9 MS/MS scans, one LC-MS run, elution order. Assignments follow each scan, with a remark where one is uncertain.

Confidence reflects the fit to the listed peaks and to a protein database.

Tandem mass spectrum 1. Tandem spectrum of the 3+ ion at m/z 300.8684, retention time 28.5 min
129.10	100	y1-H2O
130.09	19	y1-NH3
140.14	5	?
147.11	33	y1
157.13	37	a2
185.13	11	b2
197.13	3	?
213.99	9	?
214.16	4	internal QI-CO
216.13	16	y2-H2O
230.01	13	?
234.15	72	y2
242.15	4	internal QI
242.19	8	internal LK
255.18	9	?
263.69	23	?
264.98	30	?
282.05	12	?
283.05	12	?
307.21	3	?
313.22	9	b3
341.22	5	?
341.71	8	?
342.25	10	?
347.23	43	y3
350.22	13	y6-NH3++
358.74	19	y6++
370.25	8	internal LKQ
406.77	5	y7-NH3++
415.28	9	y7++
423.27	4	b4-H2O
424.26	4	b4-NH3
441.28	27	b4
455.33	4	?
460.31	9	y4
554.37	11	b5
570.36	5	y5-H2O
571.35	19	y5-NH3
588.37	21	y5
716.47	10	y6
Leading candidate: ALKQILSK - confident

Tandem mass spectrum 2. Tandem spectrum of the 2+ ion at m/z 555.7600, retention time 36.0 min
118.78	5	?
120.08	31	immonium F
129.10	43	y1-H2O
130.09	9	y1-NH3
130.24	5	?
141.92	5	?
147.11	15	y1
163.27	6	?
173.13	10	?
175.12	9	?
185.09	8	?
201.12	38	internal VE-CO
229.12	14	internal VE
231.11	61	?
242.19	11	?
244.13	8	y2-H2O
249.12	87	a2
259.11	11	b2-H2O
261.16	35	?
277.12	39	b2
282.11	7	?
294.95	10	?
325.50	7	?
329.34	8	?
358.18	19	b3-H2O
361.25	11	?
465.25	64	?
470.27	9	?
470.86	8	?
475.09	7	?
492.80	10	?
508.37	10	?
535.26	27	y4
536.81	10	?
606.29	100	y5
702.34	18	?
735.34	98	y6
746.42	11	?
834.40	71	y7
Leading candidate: EFVEAC[Carbamidomethyl]LN[Deamidated]K - confident

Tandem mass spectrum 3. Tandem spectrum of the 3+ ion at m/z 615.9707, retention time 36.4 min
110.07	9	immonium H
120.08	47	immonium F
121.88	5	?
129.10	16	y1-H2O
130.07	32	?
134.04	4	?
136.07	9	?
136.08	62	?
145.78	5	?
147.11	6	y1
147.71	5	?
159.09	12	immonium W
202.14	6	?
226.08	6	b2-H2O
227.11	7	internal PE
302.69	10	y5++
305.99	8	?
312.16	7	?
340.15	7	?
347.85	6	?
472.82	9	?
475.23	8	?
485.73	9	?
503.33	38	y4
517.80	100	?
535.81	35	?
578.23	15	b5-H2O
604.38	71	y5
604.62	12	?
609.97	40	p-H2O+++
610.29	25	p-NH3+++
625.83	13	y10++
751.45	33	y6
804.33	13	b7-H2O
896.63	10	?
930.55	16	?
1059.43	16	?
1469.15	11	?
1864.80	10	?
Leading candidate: ENNTHPEWSFTTVRK - probable

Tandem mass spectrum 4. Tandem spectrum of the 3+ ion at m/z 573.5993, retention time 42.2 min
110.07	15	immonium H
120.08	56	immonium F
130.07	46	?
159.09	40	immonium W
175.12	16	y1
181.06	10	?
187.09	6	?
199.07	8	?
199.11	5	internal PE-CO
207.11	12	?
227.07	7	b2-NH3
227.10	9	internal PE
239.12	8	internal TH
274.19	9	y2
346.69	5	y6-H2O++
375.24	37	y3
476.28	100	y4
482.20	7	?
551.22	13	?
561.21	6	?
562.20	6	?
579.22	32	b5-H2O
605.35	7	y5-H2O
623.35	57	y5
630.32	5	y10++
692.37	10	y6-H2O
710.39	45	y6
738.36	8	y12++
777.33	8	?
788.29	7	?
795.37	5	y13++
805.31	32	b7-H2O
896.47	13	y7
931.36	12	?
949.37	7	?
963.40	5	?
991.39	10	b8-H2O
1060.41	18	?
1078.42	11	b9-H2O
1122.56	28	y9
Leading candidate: ENN[Deamidated]THPEWSFTTVR - likely or EN[Deamidated]NTHPEWSFTTVR - unlikely

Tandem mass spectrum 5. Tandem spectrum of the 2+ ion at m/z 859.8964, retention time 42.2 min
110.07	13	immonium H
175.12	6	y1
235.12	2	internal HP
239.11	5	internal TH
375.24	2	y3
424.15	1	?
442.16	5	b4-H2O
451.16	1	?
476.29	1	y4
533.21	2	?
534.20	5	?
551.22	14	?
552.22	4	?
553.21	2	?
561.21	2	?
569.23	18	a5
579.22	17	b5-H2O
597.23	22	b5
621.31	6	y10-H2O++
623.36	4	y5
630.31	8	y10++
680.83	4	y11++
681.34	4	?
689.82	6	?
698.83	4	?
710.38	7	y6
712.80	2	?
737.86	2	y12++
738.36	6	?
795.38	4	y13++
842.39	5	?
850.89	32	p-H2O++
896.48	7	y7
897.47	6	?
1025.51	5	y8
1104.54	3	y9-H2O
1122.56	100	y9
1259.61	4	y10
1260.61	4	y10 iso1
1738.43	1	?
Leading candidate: EN[Deamidated]NTHPEWSFTTVR - possible or ENN[Deamidated]THPEWSFTTVR - possible

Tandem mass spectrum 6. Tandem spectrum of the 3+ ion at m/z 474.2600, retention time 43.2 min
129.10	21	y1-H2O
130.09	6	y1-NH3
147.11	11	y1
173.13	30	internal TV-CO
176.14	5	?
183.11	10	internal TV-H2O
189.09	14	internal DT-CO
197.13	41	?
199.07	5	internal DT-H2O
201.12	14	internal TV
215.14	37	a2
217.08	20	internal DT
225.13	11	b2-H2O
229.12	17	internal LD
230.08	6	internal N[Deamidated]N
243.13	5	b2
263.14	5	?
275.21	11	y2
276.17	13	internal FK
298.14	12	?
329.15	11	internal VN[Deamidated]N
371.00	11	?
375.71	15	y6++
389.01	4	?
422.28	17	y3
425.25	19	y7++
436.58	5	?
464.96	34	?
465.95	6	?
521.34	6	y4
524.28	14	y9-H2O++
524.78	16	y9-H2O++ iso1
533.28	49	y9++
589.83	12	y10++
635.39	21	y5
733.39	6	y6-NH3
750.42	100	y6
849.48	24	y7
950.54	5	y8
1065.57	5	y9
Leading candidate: ELLDTVN[Deamidated]NVFKK - probable

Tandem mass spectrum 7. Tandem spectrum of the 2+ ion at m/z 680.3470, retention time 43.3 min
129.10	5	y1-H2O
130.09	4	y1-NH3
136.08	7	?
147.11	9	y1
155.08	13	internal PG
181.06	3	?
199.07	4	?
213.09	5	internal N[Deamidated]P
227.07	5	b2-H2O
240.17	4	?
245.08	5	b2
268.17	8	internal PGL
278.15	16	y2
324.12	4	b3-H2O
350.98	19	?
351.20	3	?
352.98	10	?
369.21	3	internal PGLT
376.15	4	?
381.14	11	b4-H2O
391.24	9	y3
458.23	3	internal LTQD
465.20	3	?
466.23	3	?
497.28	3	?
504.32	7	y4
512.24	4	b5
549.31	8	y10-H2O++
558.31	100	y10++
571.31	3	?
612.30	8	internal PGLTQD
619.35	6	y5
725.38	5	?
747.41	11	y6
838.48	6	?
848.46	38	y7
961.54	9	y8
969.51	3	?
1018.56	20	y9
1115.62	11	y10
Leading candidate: EN[Deamidated]PGLTQDIIMK - confident

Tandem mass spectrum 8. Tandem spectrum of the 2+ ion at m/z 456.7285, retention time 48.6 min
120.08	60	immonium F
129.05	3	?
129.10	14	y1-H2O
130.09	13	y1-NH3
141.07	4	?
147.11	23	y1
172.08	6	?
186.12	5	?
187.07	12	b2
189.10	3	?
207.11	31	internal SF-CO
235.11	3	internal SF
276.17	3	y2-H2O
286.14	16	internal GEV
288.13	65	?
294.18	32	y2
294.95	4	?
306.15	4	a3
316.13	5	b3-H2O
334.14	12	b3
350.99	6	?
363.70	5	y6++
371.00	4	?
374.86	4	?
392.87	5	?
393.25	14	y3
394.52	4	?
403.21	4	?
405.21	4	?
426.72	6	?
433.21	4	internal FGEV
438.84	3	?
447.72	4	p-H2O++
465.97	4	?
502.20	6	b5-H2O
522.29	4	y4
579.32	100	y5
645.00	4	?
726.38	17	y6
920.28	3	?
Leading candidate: [Acetyl]-GSFGEVFK - confident

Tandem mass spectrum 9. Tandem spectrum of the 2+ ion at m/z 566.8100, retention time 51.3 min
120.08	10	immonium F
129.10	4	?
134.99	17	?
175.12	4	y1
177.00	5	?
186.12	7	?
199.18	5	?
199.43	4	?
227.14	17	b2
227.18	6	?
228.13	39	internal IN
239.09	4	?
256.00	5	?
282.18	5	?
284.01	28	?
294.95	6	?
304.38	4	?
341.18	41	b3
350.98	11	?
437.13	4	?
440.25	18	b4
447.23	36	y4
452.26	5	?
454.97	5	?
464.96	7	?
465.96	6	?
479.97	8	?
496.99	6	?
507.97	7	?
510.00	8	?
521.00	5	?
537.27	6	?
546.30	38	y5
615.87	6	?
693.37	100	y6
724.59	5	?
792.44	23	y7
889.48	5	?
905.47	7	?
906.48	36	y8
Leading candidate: [Acetyl]-AINVFVSANR - confident

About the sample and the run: Taxonomy: Homo sapiens. The digestion used trypsin. Fragmentation method: HCD.